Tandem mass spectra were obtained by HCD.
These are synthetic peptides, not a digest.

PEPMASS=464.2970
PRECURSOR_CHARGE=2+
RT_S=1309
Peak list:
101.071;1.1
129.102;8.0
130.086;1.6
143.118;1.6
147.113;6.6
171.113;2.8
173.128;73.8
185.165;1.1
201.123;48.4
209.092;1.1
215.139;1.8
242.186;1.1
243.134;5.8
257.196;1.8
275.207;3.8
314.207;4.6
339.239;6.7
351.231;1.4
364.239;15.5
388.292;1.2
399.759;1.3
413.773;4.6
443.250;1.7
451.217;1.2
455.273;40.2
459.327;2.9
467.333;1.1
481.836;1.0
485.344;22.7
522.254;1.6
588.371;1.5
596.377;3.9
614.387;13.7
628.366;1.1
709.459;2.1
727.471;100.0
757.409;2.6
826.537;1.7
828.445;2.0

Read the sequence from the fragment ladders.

In neutral form, the 2+ precursor at m/z 464.2970 has a mass of 926.579 Da.

y series, reading in from the C-terminus, initial value water plus a proton (19.018):
y1 147.113: +128.095 = K
y2 275.207: +128.094 = K
y3 388.292: +113.085 = L/I
y4 485.344: +97.052 = P
y5 614.387: +129.043 = E
y6 727.471: +113.084 = L/I
y7 826.537: +99.066 = V
MH+ - last y ion: 101.05 = T

With a proton (1.007) as the starting point, the b ladder from the N-terminus reads:
b2 201.123: +200.116 = a gap (could be L/I + S, or T + V, in either order)
b3 314.207: +113.084 = L/I
b4 443.250: +129.043 = E

TVIEPLKK matches; calculated mass 926.580 Da. The mass differences alone cannot distinguish L from I.

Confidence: 99%
Fragment ions: y1+ at 147.113; y2+ at 275.207; y3+ at 388.292; y4+ at 485.344; y5+ at 614.387; y6+ at 727.471; y6++ at 364.239; y7+ at 826.537; y7++ at 413.773; b2+ at 201.123; b3+ at 314.207; b4+ at 443.250; y1-H2O+ at 129.102; y1-NH3+ at 130.086; y2-H2O+ at 257.196; y4-H2O+ at 467.333; y5-H2O+ at 596.377; y6-H2O+ at 709.459; a2+ at 173.128; internal IE-CO at 215.139; internal LK at 242.186; internal IE at 243.134; internal PLK at 339.239